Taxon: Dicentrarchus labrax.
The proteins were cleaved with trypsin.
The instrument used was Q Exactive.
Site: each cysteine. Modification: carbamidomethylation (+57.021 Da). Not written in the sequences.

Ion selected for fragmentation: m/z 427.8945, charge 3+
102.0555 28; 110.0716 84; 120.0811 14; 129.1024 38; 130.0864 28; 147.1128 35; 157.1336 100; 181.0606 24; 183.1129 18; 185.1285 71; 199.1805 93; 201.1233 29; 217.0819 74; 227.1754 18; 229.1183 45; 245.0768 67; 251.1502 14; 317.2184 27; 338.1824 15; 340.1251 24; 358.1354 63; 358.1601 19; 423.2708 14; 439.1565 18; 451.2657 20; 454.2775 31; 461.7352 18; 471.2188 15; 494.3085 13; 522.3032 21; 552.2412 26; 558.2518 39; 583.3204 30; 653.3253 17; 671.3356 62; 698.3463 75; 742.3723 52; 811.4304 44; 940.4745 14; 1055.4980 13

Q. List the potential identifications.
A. ILDEIDEHGIK
How sure: confident

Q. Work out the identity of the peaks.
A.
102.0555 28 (immonium E); 110.0716 84 (immonium H); 120.0811 14 (none); 129.1024 38 (y1-H2O); 130.0864 28 (y1-NH3); 147.1128 35 (y1); 157.1336 100 (none); 181.0606 24 (none); 183.1129 18 (none); 185.1285 71 (none); 199.1805 93 (a2); 201.1233 29 (none); 217.0819 74 (none); 227.1754 18 (b2); 229.1183 45 (none); 245.0768 67 (none); 251.1502 14 (none); 317.2184 27 (y3); 338.1824 15 (none); 340.1251 24 (none); 358.1354 63 (none); 358.1601 19 (internal-LDE); 423.2708 14 (none); 439.1565 18 (internal-DEHG); 451.2657 20 (none); 454.2775 31 (y4); 461.7352 18 (y8-H2O++); 471.2188 15 (none); 494.3085 13 (none); 522.3032 21 (none); 552.2412 26 (none); 558.2518 39 (none); 583.3204 30 (y5); 653.3253 17 (none); 671.3356 62 (none); 698.3463 75 (y6); 742.3723 52 (none); 811.4304 44 (y7); 940.4745 14 (y8); 1055.4980 13 (y9)